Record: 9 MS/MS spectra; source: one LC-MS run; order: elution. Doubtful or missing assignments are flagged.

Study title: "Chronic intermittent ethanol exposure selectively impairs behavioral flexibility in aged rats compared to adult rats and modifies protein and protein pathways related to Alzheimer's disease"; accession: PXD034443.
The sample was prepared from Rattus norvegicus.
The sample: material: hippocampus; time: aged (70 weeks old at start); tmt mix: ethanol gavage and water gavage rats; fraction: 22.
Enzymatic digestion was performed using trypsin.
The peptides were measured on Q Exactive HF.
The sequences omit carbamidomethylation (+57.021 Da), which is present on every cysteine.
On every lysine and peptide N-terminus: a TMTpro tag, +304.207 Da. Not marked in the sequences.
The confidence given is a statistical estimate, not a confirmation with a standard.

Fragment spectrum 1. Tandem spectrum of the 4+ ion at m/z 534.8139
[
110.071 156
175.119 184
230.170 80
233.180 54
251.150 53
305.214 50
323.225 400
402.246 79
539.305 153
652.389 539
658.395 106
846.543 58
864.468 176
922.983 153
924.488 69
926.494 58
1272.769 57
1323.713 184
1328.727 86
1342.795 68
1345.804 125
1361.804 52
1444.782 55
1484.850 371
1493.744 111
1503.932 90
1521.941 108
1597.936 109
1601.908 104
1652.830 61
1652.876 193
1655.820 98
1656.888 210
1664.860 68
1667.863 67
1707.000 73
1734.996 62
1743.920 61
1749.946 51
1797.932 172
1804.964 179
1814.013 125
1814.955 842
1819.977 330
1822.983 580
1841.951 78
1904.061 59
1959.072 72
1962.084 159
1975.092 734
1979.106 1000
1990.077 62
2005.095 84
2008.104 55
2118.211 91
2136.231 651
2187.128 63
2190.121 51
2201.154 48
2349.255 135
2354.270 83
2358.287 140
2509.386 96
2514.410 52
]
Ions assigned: no ion series assigned
Peptide call: no confident match

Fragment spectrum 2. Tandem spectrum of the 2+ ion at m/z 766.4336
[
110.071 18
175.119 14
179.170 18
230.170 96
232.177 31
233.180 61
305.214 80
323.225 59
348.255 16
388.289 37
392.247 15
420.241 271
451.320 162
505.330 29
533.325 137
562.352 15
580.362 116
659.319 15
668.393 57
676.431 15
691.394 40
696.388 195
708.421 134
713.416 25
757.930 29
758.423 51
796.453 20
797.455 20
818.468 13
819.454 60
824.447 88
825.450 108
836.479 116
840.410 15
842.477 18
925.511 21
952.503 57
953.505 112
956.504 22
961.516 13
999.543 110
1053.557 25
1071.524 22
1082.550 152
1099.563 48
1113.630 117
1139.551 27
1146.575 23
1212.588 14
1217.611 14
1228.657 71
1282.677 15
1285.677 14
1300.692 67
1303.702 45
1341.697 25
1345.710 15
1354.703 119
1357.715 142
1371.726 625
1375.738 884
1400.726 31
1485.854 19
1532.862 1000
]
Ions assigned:
420.241,b1+
696.388,b3+
451.320,y1+
533.325,b2+
708.421,y3+
580.362,y2+
836.479,y4+
999.543,y5+
824.447,b4+
305.214,cleaved tag
819.454,y4-NH3+
668.393,a3+
952.503,b5+
691.394,y3-NH3+
505.330,a2+
797.455,a4+ iso1
796.453,a4+
392.247,a1+
562.352,y2-H2O+
818.468,y4-H2O+
Peptide call: DLYQQEK, 90%
Modifications: only the fixed ones; Formula: C56[13C]14H112N12[15N]4O21; Mass error: -0.8 ppm; Share of listed intensity explained: 29%; Organism: Rattus norvegicus

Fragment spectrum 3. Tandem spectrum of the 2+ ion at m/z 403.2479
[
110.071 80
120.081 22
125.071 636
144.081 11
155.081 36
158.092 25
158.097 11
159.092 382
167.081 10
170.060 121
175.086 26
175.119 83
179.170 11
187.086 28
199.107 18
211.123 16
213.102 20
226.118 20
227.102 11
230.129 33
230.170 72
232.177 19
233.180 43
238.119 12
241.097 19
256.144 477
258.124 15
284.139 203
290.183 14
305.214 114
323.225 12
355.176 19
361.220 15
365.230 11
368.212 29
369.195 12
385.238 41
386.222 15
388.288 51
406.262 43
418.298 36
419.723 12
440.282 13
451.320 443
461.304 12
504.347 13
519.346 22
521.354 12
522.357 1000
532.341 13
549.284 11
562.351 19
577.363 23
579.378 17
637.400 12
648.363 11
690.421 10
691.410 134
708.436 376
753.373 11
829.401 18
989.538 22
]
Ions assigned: no ion series assigned
Peptide call: not identified

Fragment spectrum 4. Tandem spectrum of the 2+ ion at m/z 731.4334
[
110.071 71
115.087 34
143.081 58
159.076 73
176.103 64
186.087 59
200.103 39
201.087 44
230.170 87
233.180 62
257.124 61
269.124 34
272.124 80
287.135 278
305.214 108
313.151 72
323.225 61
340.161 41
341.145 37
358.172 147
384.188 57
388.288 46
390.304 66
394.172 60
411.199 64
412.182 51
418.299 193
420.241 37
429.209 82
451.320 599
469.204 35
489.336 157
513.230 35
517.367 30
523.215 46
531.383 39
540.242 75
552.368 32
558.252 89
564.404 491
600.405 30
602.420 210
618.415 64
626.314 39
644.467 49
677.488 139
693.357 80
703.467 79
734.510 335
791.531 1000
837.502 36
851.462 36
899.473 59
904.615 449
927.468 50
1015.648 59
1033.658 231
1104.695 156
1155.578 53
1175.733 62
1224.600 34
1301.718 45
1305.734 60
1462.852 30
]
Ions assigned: no ion series assigned
Peptide call: not identified

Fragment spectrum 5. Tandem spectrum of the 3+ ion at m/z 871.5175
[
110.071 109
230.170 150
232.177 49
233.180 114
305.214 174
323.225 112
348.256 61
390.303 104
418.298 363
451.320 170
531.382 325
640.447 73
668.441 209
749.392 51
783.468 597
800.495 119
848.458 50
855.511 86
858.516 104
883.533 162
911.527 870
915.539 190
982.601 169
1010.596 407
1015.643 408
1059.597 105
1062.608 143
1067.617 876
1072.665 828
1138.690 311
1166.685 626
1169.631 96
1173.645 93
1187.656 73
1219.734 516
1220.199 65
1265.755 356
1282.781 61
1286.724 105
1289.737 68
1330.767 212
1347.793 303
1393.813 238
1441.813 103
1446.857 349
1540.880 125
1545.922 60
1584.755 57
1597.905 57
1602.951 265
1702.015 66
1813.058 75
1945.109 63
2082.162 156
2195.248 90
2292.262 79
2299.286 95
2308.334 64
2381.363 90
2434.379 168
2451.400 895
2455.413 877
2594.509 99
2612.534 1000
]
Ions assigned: no ion series assigned
Peptide call: unknown

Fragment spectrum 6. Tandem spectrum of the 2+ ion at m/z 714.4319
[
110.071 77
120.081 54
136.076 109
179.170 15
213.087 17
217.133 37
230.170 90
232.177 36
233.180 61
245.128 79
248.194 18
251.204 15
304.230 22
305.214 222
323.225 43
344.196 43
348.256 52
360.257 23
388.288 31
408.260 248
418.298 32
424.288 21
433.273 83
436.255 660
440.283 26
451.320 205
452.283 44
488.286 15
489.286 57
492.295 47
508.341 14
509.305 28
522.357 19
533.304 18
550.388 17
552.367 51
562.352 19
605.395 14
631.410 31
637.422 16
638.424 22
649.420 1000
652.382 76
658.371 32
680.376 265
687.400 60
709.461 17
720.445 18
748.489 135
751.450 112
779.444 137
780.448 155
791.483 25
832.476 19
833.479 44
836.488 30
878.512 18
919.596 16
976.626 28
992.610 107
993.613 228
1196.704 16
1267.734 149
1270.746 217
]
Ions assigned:
649.420,y3+
436.255,b1+
680.376,b3+
408.260,a1+
305.214,cleaved tag
451.320,y1+
779.444,b4+
748.489,y4+
751.450,a4+
992.610,y6+
245.128,internal PF
652.382,a3+
120.081,immonium F
552.367,y2+
344.196,internal PFV
217.133,internal PF-CO
631.410,y3-H2O+
533.304,b2+
Peptide call: MPFVPTK, 99%
Modifications: only the fixed ones; Formula: C55[13C]14H112N10[15N]4O15S; Mass error: -0.8 ppm; Share of listed intensity explained: 62%; Organism: Rattus norvegicus

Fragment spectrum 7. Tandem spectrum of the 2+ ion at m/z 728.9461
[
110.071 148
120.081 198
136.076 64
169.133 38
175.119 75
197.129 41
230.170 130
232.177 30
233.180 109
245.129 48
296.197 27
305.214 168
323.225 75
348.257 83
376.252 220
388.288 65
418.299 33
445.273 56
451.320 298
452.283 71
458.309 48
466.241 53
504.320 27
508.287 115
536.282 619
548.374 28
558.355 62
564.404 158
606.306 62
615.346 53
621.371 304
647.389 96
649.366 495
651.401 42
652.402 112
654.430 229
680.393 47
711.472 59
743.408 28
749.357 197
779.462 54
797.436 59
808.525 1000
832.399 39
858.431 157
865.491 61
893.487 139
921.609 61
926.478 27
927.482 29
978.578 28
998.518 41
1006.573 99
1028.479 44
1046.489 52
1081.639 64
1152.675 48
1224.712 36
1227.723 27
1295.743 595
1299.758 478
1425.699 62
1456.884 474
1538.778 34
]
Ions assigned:
808.525,y4+
536.282,b2+
649.366,b3+
1456.884,p+
621.371,a3+
451.320,y1+
376.252,b1+
120.081,immonium F
305.214,cleaved tag
564.404,y2+
893.487,b5+
508.287,a2+
1006.573,b6+
348.257,a1+
1081.639,y6+
865.491,a5+
921.609,y5+
711.472,y3+
245.129,internal PF
978.578,a6+
Peptide call: ACIPFLK, 99%
Modifications: only the fixed ones; Formula: C56[13C]14H115N11[15N]4O15S; Mass error: +0.5 ppm; Share of listed intensity explained: 55%

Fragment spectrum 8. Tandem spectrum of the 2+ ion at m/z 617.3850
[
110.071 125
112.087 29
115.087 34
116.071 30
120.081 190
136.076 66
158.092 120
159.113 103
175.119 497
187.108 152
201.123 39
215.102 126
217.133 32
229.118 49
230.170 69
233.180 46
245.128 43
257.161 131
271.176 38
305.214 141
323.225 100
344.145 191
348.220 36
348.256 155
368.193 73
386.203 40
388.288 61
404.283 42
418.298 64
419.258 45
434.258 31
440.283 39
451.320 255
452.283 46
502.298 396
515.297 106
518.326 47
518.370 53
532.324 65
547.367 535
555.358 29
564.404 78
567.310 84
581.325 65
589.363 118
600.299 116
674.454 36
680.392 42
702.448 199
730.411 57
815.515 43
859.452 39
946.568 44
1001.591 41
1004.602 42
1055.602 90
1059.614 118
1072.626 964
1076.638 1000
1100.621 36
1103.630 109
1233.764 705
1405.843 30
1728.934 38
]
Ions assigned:
1233.764,p+
175.119,y1+
702.448,b4+
120.081,immonium F
305.214,cleaved tag
158.092,y1-NH3+
589.363,b3+
515.297,y4-NH3+
532.324,y4+
419.258,b1+
946.568,b6+
815.515,y7+
271.176,y2-NH3+
674.454,a4+
112.087,immonium R-NH3
Peptide call: NLGLPFLR, 75% / another sequence or form, 25%

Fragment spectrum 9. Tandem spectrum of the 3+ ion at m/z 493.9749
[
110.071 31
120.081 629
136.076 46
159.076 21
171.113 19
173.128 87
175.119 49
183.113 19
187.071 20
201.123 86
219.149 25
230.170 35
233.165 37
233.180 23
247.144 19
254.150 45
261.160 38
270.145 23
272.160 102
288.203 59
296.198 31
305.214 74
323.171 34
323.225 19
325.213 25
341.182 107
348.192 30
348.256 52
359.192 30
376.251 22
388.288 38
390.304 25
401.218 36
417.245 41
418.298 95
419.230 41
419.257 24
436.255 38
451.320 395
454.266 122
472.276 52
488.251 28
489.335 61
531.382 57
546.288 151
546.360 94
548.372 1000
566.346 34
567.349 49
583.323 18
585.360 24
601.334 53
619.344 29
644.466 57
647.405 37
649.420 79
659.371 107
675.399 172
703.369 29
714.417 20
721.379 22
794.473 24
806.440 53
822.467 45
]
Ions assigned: no ion series assigned
Peptide call: no reliable match